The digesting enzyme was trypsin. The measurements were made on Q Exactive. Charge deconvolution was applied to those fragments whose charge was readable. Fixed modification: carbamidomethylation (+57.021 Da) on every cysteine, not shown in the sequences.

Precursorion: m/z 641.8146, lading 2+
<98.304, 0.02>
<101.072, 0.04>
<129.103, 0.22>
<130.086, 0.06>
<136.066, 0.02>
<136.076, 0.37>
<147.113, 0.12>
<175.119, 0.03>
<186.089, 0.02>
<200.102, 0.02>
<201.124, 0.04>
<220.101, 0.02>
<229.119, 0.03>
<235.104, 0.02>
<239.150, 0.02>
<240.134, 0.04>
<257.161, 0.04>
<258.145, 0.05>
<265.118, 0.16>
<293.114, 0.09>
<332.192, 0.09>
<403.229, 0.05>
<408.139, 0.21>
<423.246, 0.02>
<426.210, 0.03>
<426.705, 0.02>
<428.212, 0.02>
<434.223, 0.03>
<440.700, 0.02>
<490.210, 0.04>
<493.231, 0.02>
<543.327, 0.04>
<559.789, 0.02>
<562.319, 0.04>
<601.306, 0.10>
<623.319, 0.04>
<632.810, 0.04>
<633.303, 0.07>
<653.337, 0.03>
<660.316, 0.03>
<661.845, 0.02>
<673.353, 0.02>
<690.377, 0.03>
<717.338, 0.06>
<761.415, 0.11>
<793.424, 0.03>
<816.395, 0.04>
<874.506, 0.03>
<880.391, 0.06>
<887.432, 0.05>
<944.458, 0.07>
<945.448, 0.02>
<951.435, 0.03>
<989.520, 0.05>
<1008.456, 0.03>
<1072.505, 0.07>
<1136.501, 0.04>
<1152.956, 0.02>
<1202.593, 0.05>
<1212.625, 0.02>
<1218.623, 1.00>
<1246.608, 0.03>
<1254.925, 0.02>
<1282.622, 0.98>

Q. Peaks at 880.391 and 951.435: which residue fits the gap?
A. The gap amounts to 71.044; the matching residue is alanine (A) at residue mass 71.037.

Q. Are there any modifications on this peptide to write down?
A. Yes, the peptide bears oxidation on M2.

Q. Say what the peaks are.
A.
y_1+ +K: 147.11
y_3+ +GQ: 332.19
y_4+ +A: 403.23
y_6+ +GY: 623.32
y_8+ +AV: 793.42
b_4+: 490.21
b_6+ +AV: 660.32
b_7+ +G: 717.34
b_8+ +Y: 880.39
b_8++: 440.70
b_9+ +A: 951.44
b_10+ +G: 1008.46
b_11+ +Q: 1136.50
y_1-H2O+: 129.10
y_1-NH3+: 130.09
y_2-H2O+: 257.16
y_2-NH3+: 258.15
b_4-CH4SO+: 426.21
b_7-CH4SO+: 653.34
b_8-CH4SO+: 816.40
b_9-CH4SO+: 887.43
b_10-CH4SO+: 944.46
p-H2O++: 632.81
p-NH3++: 633.30
p+: 1282.62
Imm-Q: 101.07
Imm-Y: 136.08

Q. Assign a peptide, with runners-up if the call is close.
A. RM[Oxidation]ADAVGYAGQK
Est. probability: 99%

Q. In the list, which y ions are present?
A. y1, y3, y4, y6 and y8.

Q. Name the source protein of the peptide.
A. Oleosin 21.2 kDa (At5g40420, Q39165), residues 148 to 159.